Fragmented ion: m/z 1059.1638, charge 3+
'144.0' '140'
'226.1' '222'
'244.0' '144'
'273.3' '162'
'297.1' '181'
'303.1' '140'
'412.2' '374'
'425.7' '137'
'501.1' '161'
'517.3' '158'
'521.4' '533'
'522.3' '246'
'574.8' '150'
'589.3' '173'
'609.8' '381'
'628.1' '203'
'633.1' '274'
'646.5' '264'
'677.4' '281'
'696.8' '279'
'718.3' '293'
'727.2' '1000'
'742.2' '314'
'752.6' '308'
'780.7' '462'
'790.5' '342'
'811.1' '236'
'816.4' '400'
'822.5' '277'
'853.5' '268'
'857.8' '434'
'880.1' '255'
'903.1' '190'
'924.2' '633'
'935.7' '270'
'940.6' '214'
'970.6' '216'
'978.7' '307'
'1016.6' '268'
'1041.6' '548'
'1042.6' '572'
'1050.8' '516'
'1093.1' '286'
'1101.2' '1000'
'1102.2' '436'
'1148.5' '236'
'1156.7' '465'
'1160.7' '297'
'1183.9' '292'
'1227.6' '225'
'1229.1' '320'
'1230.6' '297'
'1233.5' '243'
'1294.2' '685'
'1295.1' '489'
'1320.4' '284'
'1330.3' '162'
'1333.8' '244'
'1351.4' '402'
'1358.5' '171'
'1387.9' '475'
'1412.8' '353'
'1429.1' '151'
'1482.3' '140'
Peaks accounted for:
- 303.1: y2
- 517.3: y4
- 816.4: y7
- 1041.6: y9
- 521.4: y9(2+)
- 1227.6: y11
- 924.2: y17(2+)
- 1101.2: y20(2+)
- 1230.6: y22(2+)
- 1294.2: y24(2+)
- 1358.5: y25(2+)
- 589.3: b6
- 646.5: b7
- 1330.3: b26(2+)
- 628.1: b7-H2O
- 853.5: b17-H2O(2+)
Candidate peptides:
1. DTDAGEGAEEPRTPPEAPQGEPQALDTLQR 0.90
PTMs: none
Calculated monoisotopic mass: 3174.4701 Da
Precursor error: -0.2 ppm
Explained intensity: 28%
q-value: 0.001
Protein match: Nuclear factor NF-kappa-B p100 subunit (Nfkb2, Q9WTK5)
Measured neutral mass: 3174.470 Da

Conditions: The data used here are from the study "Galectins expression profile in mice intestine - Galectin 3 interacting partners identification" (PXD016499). The sample under study is from Mus musculus. Sample details: strain: C57BL/6; material: jejunum enterocytes. The digest was prepared with trypsin. Frag. method: HCD. Fragment masses are of low resolution, good to about 0.5 m/z.